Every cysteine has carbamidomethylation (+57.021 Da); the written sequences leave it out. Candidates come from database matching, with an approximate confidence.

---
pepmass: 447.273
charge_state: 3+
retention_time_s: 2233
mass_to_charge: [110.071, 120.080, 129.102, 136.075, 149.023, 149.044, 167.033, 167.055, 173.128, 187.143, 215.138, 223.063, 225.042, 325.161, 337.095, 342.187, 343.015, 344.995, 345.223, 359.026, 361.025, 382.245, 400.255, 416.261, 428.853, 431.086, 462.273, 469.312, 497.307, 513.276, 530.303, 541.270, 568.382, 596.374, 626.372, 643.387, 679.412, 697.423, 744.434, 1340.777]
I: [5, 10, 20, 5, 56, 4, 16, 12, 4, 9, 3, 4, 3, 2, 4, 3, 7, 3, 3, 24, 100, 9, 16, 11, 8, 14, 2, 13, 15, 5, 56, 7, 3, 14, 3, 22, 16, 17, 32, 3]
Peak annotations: y3 +RVA at 345.223, y4 +A at 416.261, y5 +N at 530.303, y6 +L at 643.387, y7 +T at 744.434, b4 at 400.255, b5 +P at 497.307, b6 +V at 596.374, b7 +T at 697.423, y5-NH3 at 513.276, b4-H2O at 382.245, b7-H2O at 679.412, a5 at 469.312, a6 at 568.382, internal-NAR at 342.187
Assignment: KLASPVTLNARVA
Probability: 0.99
Runners-up: none
Formula: C59H106N18O17 | Cleavages seen: 7 of 12 | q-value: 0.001 | Precursor neutral mass: 1338.797 Da | Stretches of unproven order: K1-S4, R11-A13

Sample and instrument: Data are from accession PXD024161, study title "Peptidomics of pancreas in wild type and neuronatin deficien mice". The sample derives from Mus musculus. The study asks whether loss of the imprinted gene neuronatin (Nnat) changes the processing of insulin and other bioactive peptides in the pancreas. Pancreas peptidomes from wild type littermates and Nnat-deficient mice carrying a paternal null allele were compared. Pancreas biopsies (~20 mg) homogenised in 6 M guanidine HCl, acetonitrile precipitation, HLB solid phase extraction, reduction and alkylation; nano LC on Ultimate 3000 with Q Exactive Plus Orbitrap, identification with Peaks against mouse SwissProt. Sample details: material: pancreas; extract: peptides, guanidine HCl extraction and solid phase extraction, reduced and alkylated. Keep in mind that nobody digested this sample with a protease before measuring it.